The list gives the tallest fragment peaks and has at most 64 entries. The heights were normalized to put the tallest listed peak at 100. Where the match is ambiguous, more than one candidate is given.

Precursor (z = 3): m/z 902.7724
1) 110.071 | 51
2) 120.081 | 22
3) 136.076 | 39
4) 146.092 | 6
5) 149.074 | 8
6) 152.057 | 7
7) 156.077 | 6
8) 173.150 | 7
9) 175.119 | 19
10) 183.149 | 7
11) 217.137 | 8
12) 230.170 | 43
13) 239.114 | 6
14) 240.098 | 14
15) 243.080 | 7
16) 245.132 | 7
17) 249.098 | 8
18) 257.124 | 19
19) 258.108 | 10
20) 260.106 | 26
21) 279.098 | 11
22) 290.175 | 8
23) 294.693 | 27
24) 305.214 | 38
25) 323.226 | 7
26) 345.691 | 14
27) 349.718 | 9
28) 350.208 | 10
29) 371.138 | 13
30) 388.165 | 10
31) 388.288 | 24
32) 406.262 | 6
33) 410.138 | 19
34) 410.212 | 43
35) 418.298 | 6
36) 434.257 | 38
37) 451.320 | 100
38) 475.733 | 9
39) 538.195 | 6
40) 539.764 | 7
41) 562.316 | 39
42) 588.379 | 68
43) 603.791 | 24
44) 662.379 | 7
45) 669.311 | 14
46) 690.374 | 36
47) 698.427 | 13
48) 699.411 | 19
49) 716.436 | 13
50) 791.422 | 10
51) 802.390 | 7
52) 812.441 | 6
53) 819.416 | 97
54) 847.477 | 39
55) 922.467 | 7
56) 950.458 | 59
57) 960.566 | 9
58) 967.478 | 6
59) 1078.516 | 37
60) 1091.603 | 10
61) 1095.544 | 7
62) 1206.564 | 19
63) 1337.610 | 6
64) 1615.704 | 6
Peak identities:
451.320 → y_1 +K(+304.21)
588.379 → y_2 +H
294.693 → y_2 2+
716.436 → y_3 +Q
847.477 → y_4 +M
960.566 → y_5 +I
1091.603 → y_6 +M
434.257 → b_1 +(+304.21)-E
562.316 → b_2 +Q
690.374 → b_3 +Q
819.416 → b_4 +E
950.458 → b_5 +M
1078.516 → b_6 +Q
1206.564 → b_7 +Q
1337.610 → b_8 +M
1615.704 → b_10 +YD
698.427 → y_3-H2O
699.411 → y_3-NH3
350.208 → y_3-NH3 2+
802.390 → b_4-NH3
406.262 → a_1
662.379 → a_3
791.422 → a_4
922.467 → a_5
217.137 → int(MI-CO)
240.098 → int(QE-H2O)
245.132 → int(MI)
257.124 → int(QQ)
258.108 → int(QE)
260.106 → int(MQ)
279.098 → int(YD)
388.165 → int(MQQ)
410.138 → int(MYD)
538.195 → int(QMYD)
110.071 → H immonium
136.076 → Y immonium
305.214 → tag ion
Matches:
1. (+304.21)-EQQEMQQMYDMIMQHK(+304.21)	near certain
PTMs: a TMTpro tag on the N-terminus and a TMTpro tag on K16 | Theoretical neutral mass: 2705.2931 Da | Precursor error: +0.8 ppm | Share of listed intensity explained: 73% | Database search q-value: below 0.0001 | Organism: Homo sapiens | Neutral mass: 2705.295 Da | Residues the ladder does not order: Y9-D10

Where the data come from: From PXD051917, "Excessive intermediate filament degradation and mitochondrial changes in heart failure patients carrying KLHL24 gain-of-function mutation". The origin of the sample is Homo sapiens. Digest: trypsin. The measurements used Orbitrap Exploris 480 as the mass spectrometer and HCD for fragmentation.